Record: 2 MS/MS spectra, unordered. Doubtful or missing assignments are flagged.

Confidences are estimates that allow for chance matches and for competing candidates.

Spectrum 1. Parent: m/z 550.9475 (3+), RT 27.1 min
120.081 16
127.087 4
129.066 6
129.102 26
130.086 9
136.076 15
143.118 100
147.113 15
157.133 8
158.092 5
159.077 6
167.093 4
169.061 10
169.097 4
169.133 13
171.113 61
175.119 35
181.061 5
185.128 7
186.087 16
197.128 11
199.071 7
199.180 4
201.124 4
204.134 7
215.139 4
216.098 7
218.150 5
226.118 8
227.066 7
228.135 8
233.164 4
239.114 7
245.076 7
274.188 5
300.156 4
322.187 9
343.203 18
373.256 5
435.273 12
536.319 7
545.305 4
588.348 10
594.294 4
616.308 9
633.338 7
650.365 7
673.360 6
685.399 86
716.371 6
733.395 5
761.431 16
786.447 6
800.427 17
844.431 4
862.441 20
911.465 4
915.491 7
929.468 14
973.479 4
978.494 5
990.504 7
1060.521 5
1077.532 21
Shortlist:
#1 (cam)-LGIGQSQEMNTLFR 0.80
Fragment annotation: 120.081 is imm(F) | 143.118 is a1 | 158.092 is y1-17 | 171.113 is b1 | 175.119 is y1 | 228.135 is b2 | 322.187 is y2 | 435.273 is y3 | 536.319 is y4 | 633.338 is y5-17 | 650.365 is y5

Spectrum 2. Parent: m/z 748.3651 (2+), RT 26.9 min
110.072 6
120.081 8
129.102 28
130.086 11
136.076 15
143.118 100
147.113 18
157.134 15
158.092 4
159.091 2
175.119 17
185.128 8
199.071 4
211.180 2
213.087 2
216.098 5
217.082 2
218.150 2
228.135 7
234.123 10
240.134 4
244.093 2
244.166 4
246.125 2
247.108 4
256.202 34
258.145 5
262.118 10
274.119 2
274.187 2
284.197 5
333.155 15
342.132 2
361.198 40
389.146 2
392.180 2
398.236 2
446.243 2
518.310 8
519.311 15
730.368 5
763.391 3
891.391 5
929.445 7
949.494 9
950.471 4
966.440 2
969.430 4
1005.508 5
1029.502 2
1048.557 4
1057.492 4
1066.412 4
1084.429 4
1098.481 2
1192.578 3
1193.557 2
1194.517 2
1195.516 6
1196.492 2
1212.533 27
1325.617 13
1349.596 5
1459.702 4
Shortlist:
#1 (cam)-ILNEMRDQYEK 0.80
Fragment annotation: 129.102 is y1-18 | 130.086 is y1-17 | 136.076 is imm(Y) | 143.118 is a1 | 147.113 is y1 | 216.098 is int NE-28 | 228.135 is int LN | 244.093 is int NE | 256.202 is a2 | 258.145 is y2-18 | 284.197 is b2 | 398.236 is b3 | 929.445 is b7 | 969.430 is y7 | 1029.502 is a8 | 1057.492 is b8 | 1098.481 is y8 | 1194.517 is y9-18 | 1195.516 is y9-17 | 1212.533 is y9 | 1325.617 is y10 | 1349.596 is b10

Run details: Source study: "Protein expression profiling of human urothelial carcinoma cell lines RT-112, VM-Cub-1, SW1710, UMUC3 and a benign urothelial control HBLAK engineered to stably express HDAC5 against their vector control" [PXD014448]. The material is from Homo sapiens. Protease: trypsin. These are HCD spectra acquired on Q Exactive.